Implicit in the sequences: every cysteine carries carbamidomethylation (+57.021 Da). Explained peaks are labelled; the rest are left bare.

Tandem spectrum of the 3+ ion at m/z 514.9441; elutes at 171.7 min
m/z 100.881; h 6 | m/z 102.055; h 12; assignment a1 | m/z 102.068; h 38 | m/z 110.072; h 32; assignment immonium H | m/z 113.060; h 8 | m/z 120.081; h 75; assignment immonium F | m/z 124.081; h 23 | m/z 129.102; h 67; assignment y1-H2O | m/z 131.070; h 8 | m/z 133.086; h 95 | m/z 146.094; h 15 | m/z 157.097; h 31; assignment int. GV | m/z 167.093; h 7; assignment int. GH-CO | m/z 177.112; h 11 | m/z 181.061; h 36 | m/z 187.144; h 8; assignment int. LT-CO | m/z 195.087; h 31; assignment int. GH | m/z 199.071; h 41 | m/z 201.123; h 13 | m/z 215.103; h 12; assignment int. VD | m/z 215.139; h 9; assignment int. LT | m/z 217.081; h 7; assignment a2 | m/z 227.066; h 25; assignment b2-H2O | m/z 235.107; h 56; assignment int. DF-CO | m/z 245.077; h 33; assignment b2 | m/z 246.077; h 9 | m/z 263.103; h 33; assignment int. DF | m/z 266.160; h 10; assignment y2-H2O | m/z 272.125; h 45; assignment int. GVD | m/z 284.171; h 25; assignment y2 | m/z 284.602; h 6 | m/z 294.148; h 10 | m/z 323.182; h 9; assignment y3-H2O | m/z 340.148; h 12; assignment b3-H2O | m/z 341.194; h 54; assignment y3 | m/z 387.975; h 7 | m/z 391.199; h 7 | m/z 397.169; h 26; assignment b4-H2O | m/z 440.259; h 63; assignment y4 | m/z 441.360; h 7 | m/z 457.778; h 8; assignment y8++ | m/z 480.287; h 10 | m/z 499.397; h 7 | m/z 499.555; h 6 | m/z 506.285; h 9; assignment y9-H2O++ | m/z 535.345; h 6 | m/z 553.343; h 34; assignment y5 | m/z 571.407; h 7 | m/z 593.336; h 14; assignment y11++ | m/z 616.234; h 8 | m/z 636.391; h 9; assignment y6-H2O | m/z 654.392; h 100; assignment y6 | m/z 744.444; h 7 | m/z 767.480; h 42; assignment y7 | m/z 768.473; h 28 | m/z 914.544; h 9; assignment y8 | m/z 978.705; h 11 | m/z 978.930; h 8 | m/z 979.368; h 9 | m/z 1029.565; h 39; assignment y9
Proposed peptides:
1. EDLGVDFLTIVGHK 0.99
Chemical formula: C70H111N17O22
Precursor mass error: +1.0 ppm
Explained intensity: 68%
Cleavages seen: 10 of 13
Source protein: Selenocysteine lyase (SCLY, Q96I15)
Residues: 246-259
Protein's organism: Homo sapiens
Measured neutral mass: 1541.810 Da

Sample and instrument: Organism of origin: Homo sapiens. Sample details: method: Q Exactive, LC-MS/MS. The fragmentation method was HCD.